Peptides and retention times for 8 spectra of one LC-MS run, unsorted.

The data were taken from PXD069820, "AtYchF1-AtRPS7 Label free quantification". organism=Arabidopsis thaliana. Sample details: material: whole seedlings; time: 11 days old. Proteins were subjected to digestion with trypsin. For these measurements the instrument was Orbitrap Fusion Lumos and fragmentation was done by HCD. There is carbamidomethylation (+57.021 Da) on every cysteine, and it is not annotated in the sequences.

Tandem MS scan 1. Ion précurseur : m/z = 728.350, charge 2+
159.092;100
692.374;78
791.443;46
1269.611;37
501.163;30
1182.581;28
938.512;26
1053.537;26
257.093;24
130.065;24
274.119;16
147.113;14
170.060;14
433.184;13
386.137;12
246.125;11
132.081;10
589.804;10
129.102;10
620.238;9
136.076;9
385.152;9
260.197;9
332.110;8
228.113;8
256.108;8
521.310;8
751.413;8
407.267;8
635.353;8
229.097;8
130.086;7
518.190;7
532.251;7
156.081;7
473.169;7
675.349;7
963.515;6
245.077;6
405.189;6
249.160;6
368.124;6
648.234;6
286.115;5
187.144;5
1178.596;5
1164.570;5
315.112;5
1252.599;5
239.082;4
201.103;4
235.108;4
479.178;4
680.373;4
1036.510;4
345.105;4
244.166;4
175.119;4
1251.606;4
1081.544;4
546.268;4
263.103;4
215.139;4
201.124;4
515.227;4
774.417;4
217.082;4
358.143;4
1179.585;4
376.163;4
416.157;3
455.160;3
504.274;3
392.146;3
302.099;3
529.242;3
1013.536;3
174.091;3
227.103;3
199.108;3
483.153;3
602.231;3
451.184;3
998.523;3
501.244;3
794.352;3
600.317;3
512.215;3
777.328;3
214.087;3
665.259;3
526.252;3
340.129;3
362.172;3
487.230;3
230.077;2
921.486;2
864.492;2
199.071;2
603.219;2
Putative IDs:
  WSEDFVGNNFIK 99%
Assigned peaks:
ion	m/z
y1-H2O	129.102
y1-NH3	130.086
y1	147.113
immonium W	159.092
internal SE-H2O	199.071
internal SE	217.082
internal DF-CO	235.108
internal ED	245.077
a2	246.125
b2-H2O	256.108
y2	260.197
internal DF	263.103
b2	274.119
internal GNN	286.115
internal SED	332.110
internal DFV	362.172
internal NNF	376.163
b3-H2O	385.152
internal EDF	392.146
y3	407.267
internal GNNF	433.184
internal SEDF	479.178
b4	518.190
y4	521.310
y5	635.353
b5	665.259
y6-NH3	675.349
y6	692.374
y7-NH3	774.417
y7	791.443
y8-NH3	921.486
y8	938.512
y9-NH3	1036.510
y9	1053.537
y10-H2O	1164.570
y10	1182.581
y11-H2O	1251.606
y11-H2O M+1	1252.599
y11	1269.611
RT (min): 49.6

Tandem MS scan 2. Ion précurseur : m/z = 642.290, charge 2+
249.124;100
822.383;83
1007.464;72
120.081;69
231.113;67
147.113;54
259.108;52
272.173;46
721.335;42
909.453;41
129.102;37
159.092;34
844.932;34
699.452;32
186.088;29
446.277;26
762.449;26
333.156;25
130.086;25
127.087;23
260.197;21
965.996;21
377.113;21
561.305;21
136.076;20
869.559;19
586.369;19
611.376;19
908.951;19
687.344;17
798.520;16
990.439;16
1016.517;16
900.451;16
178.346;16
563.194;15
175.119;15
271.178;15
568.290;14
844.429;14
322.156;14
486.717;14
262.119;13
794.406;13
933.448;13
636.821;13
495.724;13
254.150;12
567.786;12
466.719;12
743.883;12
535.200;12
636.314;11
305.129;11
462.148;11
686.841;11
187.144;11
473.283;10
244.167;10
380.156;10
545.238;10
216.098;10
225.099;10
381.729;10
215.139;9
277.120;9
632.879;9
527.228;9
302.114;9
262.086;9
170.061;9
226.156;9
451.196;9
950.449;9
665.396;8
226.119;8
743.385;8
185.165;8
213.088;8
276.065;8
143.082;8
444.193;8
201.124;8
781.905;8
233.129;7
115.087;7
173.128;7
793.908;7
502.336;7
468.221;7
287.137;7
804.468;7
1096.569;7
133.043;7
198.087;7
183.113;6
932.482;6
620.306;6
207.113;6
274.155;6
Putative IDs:
  EFGQTCDWIK 99%
Assigned peaks:
ion	m/z
immonium F	120.081
y1-H2O	129.102
y1-NH3	130.086
immonium C(cam)	133.043
y1	147.113
immonium W	159.092
a2	249.124
b2-H2O	259.108
y2	260.197
b2	277.120
internal GQT	287.137
internal FGQ	333.156
internal TCD	377.113
b4-H2O	444.193
y3	446.277
internal CDW	462.148
y7-H2O^2+	466.719
y8-NH3^2+	495.724
b5-H2O	545.238
y4	561.305
internal TCDW	563.194
y5	721.335
y6	822.383
y7	950.449
y8-NH3	990.439
y8	1007.464
Likely interfering peptide: KAEQYLADSGTPYTIIR (3+), giving y1 175.119, y4 502.336, b5 620.306, y5 665.396, y6 762.449
RT (min): 36.8

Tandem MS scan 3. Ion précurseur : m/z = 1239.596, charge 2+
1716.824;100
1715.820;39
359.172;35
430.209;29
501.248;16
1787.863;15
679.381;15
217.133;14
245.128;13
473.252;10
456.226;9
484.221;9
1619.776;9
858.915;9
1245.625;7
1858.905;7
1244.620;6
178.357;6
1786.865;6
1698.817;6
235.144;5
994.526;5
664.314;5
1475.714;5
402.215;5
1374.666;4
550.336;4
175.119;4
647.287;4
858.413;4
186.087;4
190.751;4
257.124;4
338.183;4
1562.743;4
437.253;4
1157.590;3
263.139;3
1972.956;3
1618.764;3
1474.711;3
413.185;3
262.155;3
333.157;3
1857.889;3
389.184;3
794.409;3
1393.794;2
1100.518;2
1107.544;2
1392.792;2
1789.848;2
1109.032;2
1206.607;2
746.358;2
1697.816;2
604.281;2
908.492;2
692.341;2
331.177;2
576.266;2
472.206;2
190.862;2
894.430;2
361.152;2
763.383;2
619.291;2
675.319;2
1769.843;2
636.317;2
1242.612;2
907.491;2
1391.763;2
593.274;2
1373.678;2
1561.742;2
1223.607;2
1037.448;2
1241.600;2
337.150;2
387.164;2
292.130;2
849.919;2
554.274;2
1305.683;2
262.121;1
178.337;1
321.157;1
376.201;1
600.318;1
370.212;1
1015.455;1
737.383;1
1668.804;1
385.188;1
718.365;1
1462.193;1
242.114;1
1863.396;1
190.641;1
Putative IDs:
  YVPFNAAPGSTESYSLDEIVYR 99%
Assigned peaks:
ion	m/z
y1	175.119
a2	235.144
internal PGS	242.114
b2-H2O	245.128
internal NAA	257.124
b2	263.139
y2-NH3	321.157
internal FNA	333.157
y2	338.183
internal PFN	359.172
internal PFNA	430.209
y3	437.253
internal PGSTE	472.206
internal PFNAA	501.248
y4	550.336
b5-NH3	604.281
b6-NH3	675.319
y5	679.381
b6	692.341
b7-NH3	746.358
b7	763.383
y6	794.409
y15^2+	858.413
y7	907.491
y8	994.526
y9	1157.590
y10	1244.620
y10 M+1	1245.625
y11	1373.678
y12	1474.711
y12 M+1	1475.714
y13	1561.742
y14	1618.764
y15-H2O	1697.816
y15	1715.820
y16-NH3	1769.843
y16	1786.865
y17	1857.889
RT (min): 57.0

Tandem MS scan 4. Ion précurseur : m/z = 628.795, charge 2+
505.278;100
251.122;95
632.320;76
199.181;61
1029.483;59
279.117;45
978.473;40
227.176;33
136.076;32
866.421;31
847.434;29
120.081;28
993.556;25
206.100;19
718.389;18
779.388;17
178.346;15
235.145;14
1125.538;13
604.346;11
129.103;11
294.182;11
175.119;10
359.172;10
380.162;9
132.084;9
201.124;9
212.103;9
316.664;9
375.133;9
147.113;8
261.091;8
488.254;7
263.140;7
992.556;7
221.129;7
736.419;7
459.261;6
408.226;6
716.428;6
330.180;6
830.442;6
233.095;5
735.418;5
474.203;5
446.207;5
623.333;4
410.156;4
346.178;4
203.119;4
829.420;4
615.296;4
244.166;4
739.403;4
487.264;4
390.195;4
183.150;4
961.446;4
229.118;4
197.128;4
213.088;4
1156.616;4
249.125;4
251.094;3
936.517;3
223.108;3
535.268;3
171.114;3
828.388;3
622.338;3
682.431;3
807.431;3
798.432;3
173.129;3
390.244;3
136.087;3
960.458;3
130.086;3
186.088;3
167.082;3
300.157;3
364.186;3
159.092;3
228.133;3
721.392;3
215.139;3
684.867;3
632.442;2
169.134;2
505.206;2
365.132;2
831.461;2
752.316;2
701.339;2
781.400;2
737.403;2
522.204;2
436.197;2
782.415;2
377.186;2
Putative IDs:
  MFMENVPNFK 99%
Assigned peaks:
ion	m/z
immonium F	120.081
y1-H2O	129.103
y1-NH3	130.086
y1	147.113
a2	251.122
b2	279.117
y2	294.182
internal PNF	359.172
internal MEN	375.133
y3	408.226
b3	410.156
internal MENV	474.203
y4-NH3	488.254
y4	505.278
internal FMEN	522.204
y5	604.346
y6	718.389
b6	752.316
y7-H2O	829.420
y7	847.434
y8-H2O	960.458
y8-NH3	961.446
y8	978.473
y9	1125.538
RT (min): 43.6

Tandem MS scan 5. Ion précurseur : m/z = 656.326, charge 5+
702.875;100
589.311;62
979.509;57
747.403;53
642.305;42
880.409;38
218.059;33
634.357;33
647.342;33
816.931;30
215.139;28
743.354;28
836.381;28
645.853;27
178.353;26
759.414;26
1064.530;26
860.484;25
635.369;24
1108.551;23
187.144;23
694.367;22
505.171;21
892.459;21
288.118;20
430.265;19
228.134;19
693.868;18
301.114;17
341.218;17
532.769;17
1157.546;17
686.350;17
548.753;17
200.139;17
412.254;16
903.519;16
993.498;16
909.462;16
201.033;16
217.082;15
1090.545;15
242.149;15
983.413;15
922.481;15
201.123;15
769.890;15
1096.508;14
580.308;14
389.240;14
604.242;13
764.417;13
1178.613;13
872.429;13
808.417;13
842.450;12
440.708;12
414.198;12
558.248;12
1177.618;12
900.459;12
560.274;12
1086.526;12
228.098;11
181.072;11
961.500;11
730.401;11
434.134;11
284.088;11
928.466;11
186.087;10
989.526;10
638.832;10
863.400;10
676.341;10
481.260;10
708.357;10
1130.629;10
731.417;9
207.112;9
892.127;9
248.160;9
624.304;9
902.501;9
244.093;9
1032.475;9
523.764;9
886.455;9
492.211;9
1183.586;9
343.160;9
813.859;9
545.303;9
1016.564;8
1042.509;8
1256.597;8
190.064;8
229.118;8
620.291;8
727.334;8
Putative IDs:
  GCTDAVDNGDKLTLGQDINILALHTPCHTK 99%
Assigned peaks:
ion	m/z
a2	190.064
b2	218.059
y2	248.160
internal TDA	288.118
internal GQD	301.114
internal INI	341.218
internal DIN	343.160
internal NILA	412.254
internal LGQD	414.198
b4	434.134
y7^2+	440.708
b5	505.171
y9-H2O^2+	523.764
y9^2+	532.769
y10-H2O^2+	580.308
y10^2+	589.311
b6	604.242
y5	642.305
y11^2+	645.853
y12-H2O^2+	693.868
y12-NH3^2+	694.367
y12^2+	702.875
y6	743.354
y13^2+	759.414
y14-NH3^2+	808.417
y14^2+	816.931
y7	880.409
y24^3+	892.127
y24^3+ M+1	892.459
y16-H2O^2+	900.459
y16^2+	909.462
y8	993.498
y9	1064.530
y10	1177.618
y10 M+1	1178.613
RT (min): 46.0

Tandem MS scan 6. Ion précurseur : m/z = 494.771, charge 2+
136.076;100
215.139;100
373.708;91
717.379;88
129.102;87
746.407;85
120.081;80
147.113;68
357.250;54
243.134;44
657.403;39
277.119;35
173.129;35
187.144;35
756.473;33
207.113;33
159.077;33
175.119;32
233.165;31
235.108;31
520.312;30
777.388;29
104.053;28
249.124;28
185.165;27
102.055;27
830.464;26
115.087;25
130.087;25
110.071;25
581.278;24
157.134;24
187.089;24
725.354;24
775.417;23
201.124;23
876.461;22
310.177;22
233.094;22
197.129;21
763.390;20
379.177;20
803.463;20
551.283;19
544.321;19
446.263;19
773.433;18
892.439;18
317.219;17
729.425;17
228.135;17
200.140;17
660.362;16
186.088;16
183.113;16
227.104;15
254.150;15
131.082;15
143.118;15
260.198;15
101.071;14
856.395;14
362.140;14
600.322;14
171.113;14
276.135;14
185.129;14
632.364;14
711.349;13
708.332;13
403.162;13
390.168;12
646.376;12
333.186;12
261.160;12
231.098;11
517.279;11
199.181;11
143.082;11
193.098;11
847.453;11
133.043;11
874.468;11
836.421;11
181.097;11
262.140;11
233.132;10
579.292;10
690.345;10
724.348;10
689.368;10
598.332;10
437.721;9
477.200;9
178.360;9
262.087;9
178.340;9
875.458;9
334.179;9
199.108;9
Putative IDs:
  LEPEYPLK 99%
Assigned peaks:
ion	m/z
immonium E	102.055
y1-H2O	129.102
y1-NH3	130.087
immonium Y	136.076
y1	147.113
a2	215.139
b2	243.134
y2	260.198
y3	357.250
y6^2+	373.708
internal PEY	390.168
y4	520.312
y6	746.407
y7	875.458
RT (min): 27.5

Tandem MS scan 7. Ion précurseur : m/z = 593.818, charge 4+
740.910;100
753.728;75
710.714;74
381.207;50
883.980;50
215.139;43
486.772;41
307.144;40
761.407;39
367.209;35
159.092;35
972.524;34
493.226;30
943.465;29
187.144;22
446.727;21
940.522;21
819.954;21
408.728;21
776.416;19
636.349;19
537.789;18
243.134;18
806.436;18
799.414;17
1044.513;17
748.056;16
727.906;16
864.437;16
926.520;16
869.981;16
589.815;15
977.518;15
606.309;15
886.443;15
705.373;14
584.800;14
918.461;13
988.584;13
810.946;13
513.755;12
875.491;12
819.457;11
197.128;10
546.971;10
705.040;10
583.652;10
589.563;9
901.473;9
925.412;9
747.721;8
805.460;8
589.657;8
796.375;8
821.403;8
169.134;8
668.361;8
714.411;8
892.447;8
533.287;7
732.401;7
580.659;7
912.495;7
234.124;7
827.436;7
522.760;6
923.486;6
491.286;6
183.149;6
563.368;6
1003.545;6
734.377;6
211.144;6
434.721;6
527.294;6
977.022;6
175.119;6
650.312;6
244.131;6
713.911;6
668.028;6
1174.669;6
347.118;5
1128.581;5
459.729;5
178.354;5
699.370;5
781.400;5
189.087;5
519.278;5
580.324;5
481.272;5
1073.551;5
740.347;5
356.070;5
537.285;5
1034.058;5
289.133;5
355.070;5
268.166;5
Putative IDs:
  LEQRPHMPVRPIPSQIWCK 99%
Assigned peaks:
ion	m/z
immonium W	159.092
internal PV-CO	169.134
internal PI-CO	183.149
internal PV	197.128
internal PI	211.144
a2	215.139
b2	243.134
y2-H2O	289.133
y2	307.144
internal WC	347.118
b6^2+	381.207
b7^2+	446.727
y7^2+	459.729
y3	493.226
internal QRPH	519.278
b4	527.294
y17^4+	533.287
b14^3+	546.971
internal PVRPI	563.368
precursor-NH3^4+	589.563
b15^3+	589.657
precursor-NH3^4+ M+1	589.815
y4	606.309
y16^3+	668.028
y16^3+ M+1	668.361
y17^3+	710.714
b12^2+	727.906
y12-NH3^2+	732.401
y12^2+	740.910
y18^3+	753.728
b6	761.407
y13^2+	806.436
b14-H2O^2+	810.946
b14^2+	819.954
y6	821.403
b15^2+	883.980
b7	892.447
y7	918.461
y15^2+	923.486
b16^2+	940.522
y9	1128.581
RT (min): 31.0

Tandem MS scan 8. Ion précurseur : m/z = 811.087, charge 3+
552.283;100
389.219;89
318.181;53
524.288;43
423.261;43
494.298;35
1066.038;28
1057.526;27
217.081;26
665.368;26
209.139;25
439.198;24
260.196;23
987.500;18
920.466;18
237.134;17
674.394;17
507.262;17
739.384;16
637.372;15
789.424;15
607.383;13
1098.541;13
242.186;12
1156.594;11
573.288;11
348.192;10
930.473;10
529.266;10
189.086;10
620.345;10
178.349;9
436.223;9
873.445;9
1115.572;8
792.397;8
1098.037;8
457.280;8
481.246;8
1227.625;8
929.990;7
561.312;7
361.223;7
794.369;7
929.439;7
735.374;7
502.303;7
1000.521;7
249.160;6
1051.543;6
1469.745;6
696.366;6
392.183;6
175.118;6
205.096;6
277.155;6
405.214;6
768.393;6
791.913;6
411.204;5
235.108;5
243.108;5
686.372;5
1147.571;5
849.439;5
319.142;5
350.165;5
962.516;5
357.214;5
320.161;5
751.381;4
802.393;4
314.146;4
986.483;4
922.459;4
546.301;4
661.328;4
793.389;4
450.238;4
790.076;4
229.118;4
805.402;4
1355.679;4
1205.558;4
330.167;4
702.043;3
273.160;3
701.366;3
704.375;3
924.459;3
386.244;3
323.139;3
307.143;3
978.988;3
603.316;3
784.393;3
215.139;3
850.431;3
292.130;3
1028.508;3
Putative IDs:
  SELKDLYINQAVHMDISGNRK 99%
Assigned peaks:
ion	m/z
a2	189.086
b2	217.081
internal NQA	314.146
b3	330.167
internal LKD	357.214
internal DLY	392.183
y9^2+	529.266
y5	561.312
b5	573.288
y6	674.394
b6	686.372
y18^3+	701.366
y13^2+	735.374
y7	789.424
y14^2+	791.913
precursor-NH3^3+	805.402
b7	849.439
y15^2+	873.445
y8	920.466
y16^2+	929.990
b8	962.516
y17-NH3^2+	978.988
y17^2+	987.500
y18^2+	1051.543
y9	1057.526
y10	1156.594
y11	1227.625
y12	1355.679
y13	1469.745
RT (min): 35.4